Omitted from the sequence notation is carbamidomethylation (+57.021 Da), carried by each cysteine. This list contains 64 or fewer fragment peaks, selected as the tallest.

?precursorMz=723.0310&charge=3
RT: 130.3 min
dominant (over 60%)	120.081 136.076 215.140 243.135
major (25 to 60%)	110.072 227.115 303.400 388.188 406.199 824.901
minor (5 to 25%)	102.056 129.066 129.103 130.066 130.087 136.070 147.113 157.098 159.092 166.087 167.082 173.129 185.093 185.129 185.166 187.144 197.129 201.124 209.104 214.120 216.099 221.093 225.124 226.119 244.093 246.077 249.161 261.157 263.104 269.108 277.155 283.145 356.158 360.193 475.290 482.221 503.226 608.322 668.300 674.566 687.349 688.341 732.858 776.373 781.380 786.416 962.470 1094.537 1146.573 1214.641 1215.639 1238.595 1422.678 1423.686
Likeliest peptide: EIYIPSPSWGNHVAIFEHA, probability 0.99
Modifications: none; Molecular formula: C102H143N25O28; Calculated mass: 2166.0534 Da; Precursor mass error: +8.2 ppm; Matched intensity: 64%; Cleavages seen: 10 of 18; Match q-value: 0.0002; Observed mass: 2166.071 Da; Specificity: one end was not made by the enzyme; Stretches of unproven order: E1-I2, P5-S6, P7-W9, G10-H12, A14-I15, H18-A19
What each peak is: {"y2": 227.12, "y3": 356.16, "y4": 503.23, "y6": 687.35, "y7": 786.42, "y10": 1094.54, "y13^2": 732.86, "y15^2": 824.90, "b2": 243.14, "b3": 406.20, "y2-H2O": 209.10, "b2-H2O": 225.12, "b3-H2O": 388.19, "b17-NH3^2": 962.47, "a1": 102.06, "a2": 215.14, "int(PS-CO)": 157.10, "int(PS-H2O)": 167.08, "int(PS)": 185.09, "int(AI)": 185.13, "int(IY-CO)": 249.16, "int(IY)": 277.16, "immonium H": 110.07, "immonium F": 120.08, "immonium Y": 136.08, "immonium W": 159.09}

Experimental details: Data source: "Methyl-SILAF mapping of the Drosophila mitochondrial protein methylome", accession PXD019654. The biological material was derived from Drosophila melanogaster. The protease used was trypsin. The fragmentation method was HCD.